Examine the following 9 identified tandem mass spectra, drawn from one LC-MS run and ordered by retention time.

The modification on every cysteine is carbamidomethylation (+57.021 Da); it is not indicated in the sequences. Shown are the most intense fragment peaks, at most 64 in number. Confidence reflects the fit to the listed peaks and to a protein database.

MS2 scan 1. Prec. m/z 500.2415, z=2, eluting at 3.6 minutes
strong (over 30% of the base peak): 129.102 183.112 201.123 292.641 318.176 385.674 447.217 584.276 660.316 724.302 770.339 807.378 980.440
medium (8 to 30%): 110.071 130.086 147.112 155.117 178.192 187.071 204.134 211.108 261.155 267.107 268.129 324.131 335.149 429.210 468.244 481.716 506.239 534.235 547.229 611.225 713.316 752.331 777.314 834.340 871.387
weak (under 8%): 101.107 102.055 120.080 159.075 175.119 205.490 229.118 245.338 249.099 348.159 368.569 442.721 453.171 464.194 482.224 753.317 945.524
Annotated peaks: 101.107 a1, 102.055 immonium E, 120.080 immonium F, 175.119 y1, 335.149 y2, 464.194 y3, 468.244 parent-CH4SO^2, 547.229 y4-CH4SO, 611.225 y4, 660.316 y5-CH4SO, 724.302 y5, 807.378 y6-CH4SO, 871.387 y6
Proposed peptides:
- KFLM[Oxidation]ECR (prob. 0.90)

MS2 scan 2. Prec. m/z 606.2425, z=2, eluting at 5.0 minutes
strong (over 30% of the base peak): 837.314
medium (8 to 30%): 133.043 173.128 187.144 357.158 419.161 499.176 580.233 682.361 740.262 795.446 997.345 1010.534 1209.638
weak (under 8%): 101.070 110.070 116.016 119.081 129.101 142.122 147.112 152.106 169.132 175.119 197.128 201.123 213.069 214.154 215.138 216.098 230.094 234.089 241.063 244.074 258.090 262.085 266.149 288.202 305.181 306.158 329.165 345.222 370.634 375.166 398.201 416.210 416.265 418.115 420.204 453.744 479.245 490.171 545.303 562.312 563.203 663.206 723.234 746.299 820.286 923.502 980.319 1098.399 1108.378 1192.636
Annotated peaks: 133.043 immonium C(cam), 175.119 y1, 187.144 a2, 197.128 b2-H2O, 215.138 b2, 230.094 int. CP-CO, 234.089 int. TC-CO, 244.074 int. TC-H2O, 258.090 int. CP, 262.085 int. TC, 306.158 y2, 357.158 b3-H2O, 370.634 y5^2, 375.166 b3, 419.161 y6^2, 420.204 y3, 499.176 y7^2, 563.203 y4-NH3, 580.233 y4, 663.206 int. PCCNM, 723.234 y5-NH3, 740.262 y5, 820.286 y6-NH3, 837.314 y6, 980.319 y7-NH3, 997.345 y7, 1098.399 y8
Proposed peptides:
- LTCPCCNMR (prob. 0.99)

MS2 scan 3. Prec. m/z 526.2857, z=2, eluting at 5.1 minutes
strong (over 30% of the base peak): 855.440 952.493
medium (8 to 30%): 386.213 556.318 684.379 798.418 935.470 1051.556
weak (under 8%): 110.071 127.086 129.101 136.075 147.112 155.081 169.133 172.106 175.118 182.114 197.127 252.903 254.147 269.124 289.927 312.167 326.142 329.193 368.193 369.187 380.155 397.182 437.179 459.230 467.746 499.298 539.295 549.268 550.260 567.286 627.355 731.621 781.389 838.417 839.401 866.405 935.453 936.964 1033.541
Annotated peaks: 127.086 int. PG-CO, 155.081 int. PG, 169.133 a2, 175.118 y1, 197.127 b2, 254.147 b3, 269.124 int. PGN, 312.167 y3-NH3, 326.142 int. PGNG, 329.193 y3, 368.193 b4, 369.187 y4-NH3, 386.213 y4, 397.182 int. PGNGA, 499.298 y5, 539.295 y6-NH3, 556.318 y6, 627.355 y7, 684.379 y8, 781.389 y9-NH3, 798.418 y9, 838.417 y10-NH3, 855.440 y10, 935.470 y11-NH3, 952.493 y11, 1051.556 parent
Proposed peptides:
- VPGNGAGLGPGR (prob. 0.99)

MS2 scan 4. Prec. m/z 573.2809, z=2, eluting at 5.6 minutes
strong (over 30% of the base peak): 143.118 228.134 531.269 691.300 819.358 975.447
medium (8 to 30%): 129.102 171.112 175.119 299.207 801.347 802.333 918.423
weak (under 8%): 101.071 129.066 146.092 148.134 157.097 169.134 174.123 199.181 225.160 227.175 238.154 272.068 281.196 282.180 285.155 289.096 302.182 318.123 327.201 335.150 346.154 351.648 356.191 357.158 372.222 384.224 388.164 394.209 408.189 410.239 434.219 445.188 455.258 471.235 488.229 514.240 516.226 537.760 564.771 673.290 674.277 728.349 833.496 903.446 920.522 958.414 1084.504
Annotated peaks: 101.071 immonium Q, 129.102 int. VG-CO, 143.118 a2, 157.097 int. VG, 171.112 b2, 175.119 y1, 228.134 b3, 285.155 int. GVQ, 289.096 int. QC, 299.207 a4, 318.123 y2-NH3, 327.201 b4, 335.150 y2, 346.154 y5^2, 357.158 int. CPV, 384.224 int. VGVQ, 388.164 int. VQC, 434.219 y3, 445.188 int. GVQC, 455.258 b5, 488.229 y8^2, 514.240 y4-NH3, 531.269 y4, 537.760 y9^2, 564.771 parent-NH3^2, 674.277 y5-NH3, 691.300 y5, 802.333 y6-NH3, 819.358 y6, 918.423 y7, 958.414 y8-NH3, 975.447 y8
Proposed peptides:
- AVGVQCPVCR (prob. 0.99)

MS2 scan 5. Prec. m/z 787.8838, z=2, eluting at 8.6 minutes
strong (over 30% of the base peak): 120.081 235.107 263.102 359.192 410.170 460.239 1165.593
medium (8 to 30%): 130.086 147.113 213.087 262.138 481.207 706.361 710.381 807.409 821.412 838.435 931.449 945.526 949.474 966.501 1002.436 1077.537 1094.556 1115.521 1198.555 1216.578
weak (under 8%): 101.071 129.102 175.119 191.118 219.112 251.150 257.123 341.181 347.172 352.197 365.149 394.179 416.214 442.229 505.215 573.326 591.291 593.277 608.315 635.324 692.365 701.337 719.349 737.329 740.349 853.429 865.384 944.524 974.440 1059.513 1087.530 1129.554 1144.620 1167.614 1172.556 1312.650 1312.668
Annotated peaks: 101.071 immonium Q, 120.081 immonium F, 129.102 y1-H2O, 130.086 y1-NH3, 147.113 y1, 191.118 int. FA-CO, 213.087 int. PD, 219.112 int. FA, 235.107 a2, 251.150 int. HL, 257.123 int. QQ, 262.138 y2, 263.102 b2, 341.181 y3-H2O, 347.172 int. FAQ, 352.197 int. HLT, 359.192 y3, 394.179 int. QQH, 410.170 b3, 442.229 y4-H2O, 460.239 y4, 481.207 b4, 573.326 y5, 692.365 y6-H2O, 710.381 y6, 737.329 b6, 821.412 y7-NH3, 838.435 y7, 865.384 b7, 949.474 y8-NH3, 966.501 y8, 974.440 a8, 1002.436 b8, 1077.537 y9-NH3, 1087.530 a9, 1094.556 y9, 1115.521 b9, 1165.593 y10, 1198.555 b10-H2O, 1216.578 b10, 1312.668 y11
Proposed peptides:
- DFFAQQQHLTPDK (prob. 0.99)

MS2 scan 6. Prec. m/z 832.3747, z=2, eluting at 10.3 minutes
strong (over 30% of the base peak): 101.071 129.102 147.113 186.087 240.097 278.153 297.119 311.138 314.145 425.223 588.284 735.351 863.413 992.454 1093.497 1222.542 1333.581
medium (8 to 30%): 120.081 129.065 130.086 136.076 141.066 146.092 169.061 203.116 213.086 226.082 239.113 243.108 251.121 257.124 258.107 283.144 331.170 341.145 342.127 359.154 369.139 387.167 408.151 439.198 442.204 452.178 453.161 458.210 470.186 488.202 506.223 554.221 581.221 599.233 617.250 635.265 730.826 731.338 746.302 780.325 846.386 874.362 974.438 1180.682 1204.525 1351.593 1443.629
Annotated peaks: 101.071 immonium Q, 120.081 immonium F, 129.102 y1-H2O, 130.086 y1-NH3, 136.076 immonium Y, 147.113 y1, 169.061 b2-NH3, 186.087 b2, 240.097 int. QE-H2O, 243.108 int. NQ, 257.124 int. QQ, 258.107 int. QE, 278.153 y2, 283.144 int. FY-CO, 297.119 b3-NH3, 311.138 int. FY, 314.145 b3, 341.145 int. QET-H2O, 359.154 int. QET, 425.223 y3, 439.198 int. QFY, 442.204 b4, 458.210 int. FYF, 506.223 int. TEQF, 554.221 b5-NH3, 588.284 y4, 730.826 y11-H2O^2, 735.351 y5, 846.386 y6-NH3, 863.413 y6, 974.438 y7-H2O, 992.454 y7, 1093.497 y8, 1204.525 y9-H2O, 1222.542 y9, 1333.581 y10-NH3
Proposed peptides:
- ANQQETEQFYFMK (prob. 0.99)

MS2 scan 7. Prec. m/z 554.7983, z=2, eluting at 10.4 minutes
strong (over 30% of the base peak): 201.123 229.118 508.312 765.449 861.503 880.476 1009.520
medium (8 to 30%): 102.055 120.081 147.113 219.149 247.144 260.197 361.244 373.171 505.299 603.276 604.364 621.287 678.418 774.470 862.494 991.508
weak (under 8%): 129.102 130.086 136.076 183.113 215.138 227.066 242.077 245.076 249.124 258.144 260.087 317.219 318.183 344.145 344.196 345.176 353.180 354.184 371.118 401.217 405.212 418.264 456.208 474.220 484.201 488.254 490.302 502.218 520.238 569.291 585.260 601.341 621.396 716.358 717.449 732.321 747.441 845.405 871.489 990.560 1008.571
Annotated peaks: 102.055 immonium E, 120.081 immonium F, 129.102 y1-H2O, 130.086 y1-NH3, 147.113 y1, 201.123 a2, 215.138 int. TI, 227.066 int. ED-H2O, 229.118 b2, 242.077 int. DSG-H2O, 245.076 int. ED, 249.124 int. FT, 258.144 int. SGI, 260.087 int. DSG, 260.197 y2, 318.183 int. GIF, 344.145 b3, 361.244 y3, 373.171 int. DSGI, 405.212 int. SGIF, 490.302 y4-H2O, 508.312 y4, 604.364 y5-NH3, 621.396 y5, 678.418 y6, 747.441 y7-H2O, 765.449 y7, 880.476 y8, 991.508 y9-H2O, 1009.520 y9
Proposed peptides:
- VEDSGIFTIK (prob. 0.99)

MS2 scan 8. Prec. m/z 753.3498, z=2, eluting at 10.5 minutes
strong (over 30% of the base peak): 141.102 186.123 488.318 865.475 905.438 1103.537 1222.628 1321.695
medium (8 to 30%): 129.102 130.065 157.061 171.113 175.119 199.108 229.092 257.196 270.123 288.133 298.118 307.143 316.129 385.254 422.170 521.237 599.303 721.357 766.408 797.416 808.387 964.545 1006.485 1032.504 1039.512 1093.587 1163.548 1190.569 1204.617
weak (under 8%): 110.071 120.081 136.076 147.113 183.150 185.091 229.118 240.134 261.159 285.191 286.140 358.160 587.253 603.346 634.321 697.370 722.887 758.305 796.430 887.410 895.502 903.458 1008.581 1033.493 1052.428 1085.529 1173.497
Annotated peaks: 129.102 y1-H2O, 147.113 y1, 286.140 int. SPT, 288.133 a2, 298.118 b2-H2O, 307.143 y2, 316.129 b2, 422.170 y3, 521.237 y4, 599.303 int. PSSLVD, 634.321 y5, 721.357 y6, 808.387 y7, 905.438 y8, 1006.485 y9, 1085.529 y10-H2O, 1103.537 y10, 1190.569 y11
Proposed peptides:
- EWSPTPSSLVDCK (prob. 0.99)

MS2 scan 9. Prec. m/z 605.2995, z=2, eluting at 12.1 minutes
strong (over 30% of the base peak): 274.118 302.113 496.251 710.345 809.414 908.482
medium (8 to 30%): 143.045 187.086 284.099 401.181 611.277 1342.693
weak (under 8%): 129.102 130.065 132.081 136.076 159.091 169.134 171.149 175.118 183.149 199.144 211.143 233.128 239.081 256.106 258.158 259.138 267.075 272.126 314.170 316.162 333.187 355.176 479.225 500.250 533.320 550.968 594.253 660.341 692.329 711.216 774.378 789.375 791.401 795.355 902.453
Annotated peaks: 136.076 immonium Y, 159.091 immonium W, 171.149 int. VV-CO, 175.118 y1, 199.144 int. VV, 258.158 y2-H2O, 259.138 y2-NH3, 274.118 a2, 284.099 b2-H2O, 302.113 b2, 314.170 int. VVD, 316.162 y3-NH3, 333.187 y3, 401.181 b3, 479.225 y4-NH3, 496.251 y4, 500.250 b4, 594.253 y5-NH3, 611.277 y5, 692.329 y6-H2O, 710.345 y6, 791.401 y7-H2O, 809.414 y7, 908.482 y8
Proposed peptides:
- DWVVVDYGTR (prob. 0.99)

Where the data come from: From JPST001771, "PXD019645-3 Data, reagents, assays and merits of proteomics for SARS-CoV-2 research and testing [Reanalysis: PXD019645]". Experimental condition: material: cells. Cleavage enzyme: trypsin. Instrument | Orbitrap Fusion Lumos.